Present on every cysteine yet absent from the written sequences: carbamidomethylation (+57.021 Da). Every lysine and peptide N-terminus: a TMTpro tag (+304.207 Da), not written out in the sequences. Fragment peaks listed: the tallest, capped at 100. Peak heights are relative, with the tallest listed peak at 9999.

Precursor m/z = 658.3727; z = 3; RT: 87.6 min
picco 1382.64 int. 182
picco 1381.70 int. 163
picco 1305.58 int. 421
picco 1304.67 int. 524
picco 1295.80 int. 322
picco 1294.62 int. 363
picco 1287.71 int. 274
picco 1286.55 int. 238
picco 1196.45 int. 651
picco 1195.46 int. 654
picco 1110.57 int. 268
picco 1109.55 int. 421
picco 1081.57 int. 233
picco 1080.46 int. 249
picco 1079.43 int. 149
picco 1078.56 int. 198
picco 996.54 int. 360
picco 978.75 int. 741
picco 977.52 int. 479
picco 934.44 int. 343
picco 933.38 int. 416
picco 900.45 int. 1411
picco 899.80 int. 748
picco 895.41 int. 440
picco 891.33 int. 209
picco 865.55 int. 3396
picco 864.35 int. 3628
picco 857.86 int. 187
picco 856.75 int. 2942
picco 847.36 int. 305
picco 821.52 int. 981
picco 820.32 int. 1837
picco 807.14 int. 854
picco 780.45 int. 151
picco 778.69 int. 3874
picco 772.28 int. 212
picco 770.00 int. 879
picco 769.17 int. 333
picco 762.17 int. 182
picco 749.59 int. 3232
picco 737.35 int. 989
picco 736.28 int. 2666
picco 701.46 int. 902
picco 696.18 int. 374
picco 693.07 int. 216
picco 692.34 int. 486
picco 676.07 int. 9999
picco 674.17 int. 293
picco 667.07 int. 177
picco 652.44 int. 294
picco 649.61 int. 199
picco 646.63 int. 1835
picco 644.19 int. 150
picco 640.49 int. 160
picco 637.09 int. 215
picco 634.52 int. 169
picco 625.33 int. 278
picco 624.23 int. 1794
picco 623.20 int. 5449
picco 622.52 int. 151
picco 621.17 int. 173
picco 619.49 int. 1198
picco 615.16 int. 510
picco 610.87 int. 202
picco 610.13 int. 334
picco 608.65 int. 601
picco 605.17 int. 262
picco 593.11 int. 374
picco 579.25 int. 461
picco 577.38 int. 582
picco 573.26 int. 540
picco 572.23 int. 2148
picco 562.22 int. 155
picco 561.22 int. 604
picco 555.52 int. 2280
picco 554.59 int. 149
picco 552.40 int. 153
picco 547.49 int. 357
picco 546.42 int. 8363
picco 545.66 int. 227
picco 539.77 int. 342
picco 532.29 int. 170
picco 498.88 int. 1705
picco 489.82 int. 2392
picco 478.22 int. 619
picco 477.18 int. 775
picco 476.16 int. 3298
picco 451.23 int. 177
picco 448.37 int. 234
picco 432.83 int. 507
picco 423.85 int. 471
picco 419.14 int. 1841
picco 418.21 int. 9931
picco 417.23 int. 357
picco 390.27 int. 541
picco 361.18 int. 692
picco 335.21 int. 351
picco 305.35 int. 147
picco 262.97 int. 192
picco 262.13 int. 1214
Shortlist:
1. IPGPPETLQIFDVSR	0.99
PTMs: only the fixed ones | Elemental formula: C84[13C]7H146N20[15N]2O26 | Calculated monoisotopic mass: 1972.0954 Da | Share of listed intensity explained: 73% | Bond coverage: 12 of 14 | From protein: Titin (TTN, Q8WZ42) | Residues the ladder does not order: P2-G3, P5-E6
Marked peaks: 676.07 -> b10^2, 418.21 -> b1, 546.42 -> b8-H2O^2, 623.20 -> y5, 778.69 -> y14^2, 864.35 -> y7, 476.16 -> y4, 749.59 -> b11^2, 856.75 -> b13^2, 736.28 -> y6, 555.52 -> b8^2, 572.23 -> b3, 419.14 -> b1 isotope, 624.23 -> y5 isotope, 498.88 -> b7^2, 900.45 -> b14^2, 262.13 -> y2, 619.49 -> b9^2, 737.35 -> y6 isotope, 701.46 -> y12^2, 807.14 -> b12^2, 477.18 -> y4 isotope, 361.18 -> y3, 390.27 -> a1, 573.26 -> b3 isotope, 1304.67 -> y11, 432.83 -> y7^2, 977.52 -> y8, 895.41 -> b6, 1305.58 -> y11 isotope, 1109.55 -> b8, 996.54 -> b7, 539.77 -> y9^2, 1110.57 -> b8 isotope, 605.17 -> y5-H2O, 1286.55 -> y11-H2O, 1078.56 -> y9, 1079.43 -> y9 isotope

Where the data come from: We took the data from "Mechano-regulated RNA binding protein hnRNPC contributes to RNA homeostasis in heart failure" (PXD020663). The sample under study is from Homo sapiens. Protein cleavage by trypsin. Precursors were fragmented using CID; instrument: Orbitrap Fusion Lumos. Fragments were measured at unit resolution, so match them within 0.5 m/z.